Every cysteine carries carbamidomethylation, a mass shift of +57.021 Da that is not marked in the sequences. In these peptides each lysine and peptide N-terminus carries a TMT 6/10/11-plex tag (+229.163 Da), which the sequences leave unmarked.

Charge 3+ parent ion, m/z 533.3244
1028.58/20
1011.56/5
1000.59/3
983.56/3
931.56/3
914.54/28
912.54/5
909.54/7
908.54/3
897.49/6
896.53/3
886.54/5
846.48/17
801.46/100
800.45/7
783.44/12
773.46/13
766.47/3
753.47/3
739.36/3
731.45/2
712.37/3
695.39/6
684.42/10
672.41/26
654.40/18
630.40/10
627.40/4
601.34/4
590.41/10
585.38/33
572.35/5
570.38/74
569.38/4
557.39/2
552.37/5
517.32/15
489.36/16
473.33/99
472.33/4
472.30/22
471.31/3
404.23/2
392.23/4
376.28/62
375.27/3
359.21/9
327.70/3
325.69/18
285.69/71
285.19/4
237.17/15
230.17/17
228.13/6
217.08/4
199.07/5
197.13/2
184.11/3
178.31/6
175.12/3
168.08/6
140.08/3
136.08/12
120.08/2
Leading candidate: ELLSELNPPK 0.99
PTMs: only the fixed ones | Calculated monoisotopic mass: 1596.9493 Da | Explained intensity: 76% | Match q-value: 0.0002
Ions assigned:
1028.58/20 [b7+]
1011.56/5 [b7-NH3+]
1000.59/3 [a7+]
983.56/3 [?]
931.56/3 [?]
914.54/28 [b6+]
912.54/5 [?]
909.54/7 [?]
908.54/3 [y6-H2O+]
897.49/6 [?]
896.53/3 [b6-H2O+]
886.54/5 [a6+]
846.48/17 [?]
801.46/100 [b5+]
800.45/7 [?]
783.44/12 [b5-H2O+]
773.46/13 [a5+]
766.47/3 [?]
753.47/3 [?]
739.36/3 [?]
731.45/2 [?]
712.37/3 [?]
695.39/6 [?]
684.42/10 [y4+]
672.41/26 [b4+]
654.40/18 [b4-H2O+]
630.40/10 [?]
627.40/4 [?]
601.34/4 [?]
590.41/10 [?]
585.38/33 [b3+]
572.35/5 [?]
570.38/74 [y3+]
569.38/4 [?]
557.39/2 [a3+]
552.37/5 [y3-H2O+]
517.32/15 [?]
489.36/16 [?]
473.33/99 [y2+]
472.33/4 [?]
472.30/22 [b2+]
471.31/3 [?]
404.23/2 [?]
392.23/4 [?]
376.28/62 [y1+]
375.27/3 [?]
359.21/9 [b1+]
327.70/3 [?]
325.69/18 [?]
285.69/71 [y3++]
285.19/4 [?]
237.17/15 [y2++]
230.17/17 [tag ion]
228.13/6 [internal LN]
217.08/4 [internal SE]
199.07/5 [internal SE-H2O]
197.13/2 [?]
184.11/3 [?]
178.31/6 [?]
175.12/3 [?]
168.08/6 [?]
140.08/3 [?]
136.08/12 [?]
120.08/2 [?]

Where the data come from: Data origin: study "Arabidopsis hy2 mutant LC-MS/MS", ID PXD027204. The sample was obtained from Arabidopsis thaliana. Sample details: strain: Col-4; material: seedlings; genotype: wild type; medium: half-strength Murashige and Skoog, 1% sucrose, agar; fraction: 5. Protein cleavage by trypsin. Mass spectrometer: Orbitrap Fusion Lumos. Fragmentation method: HCD.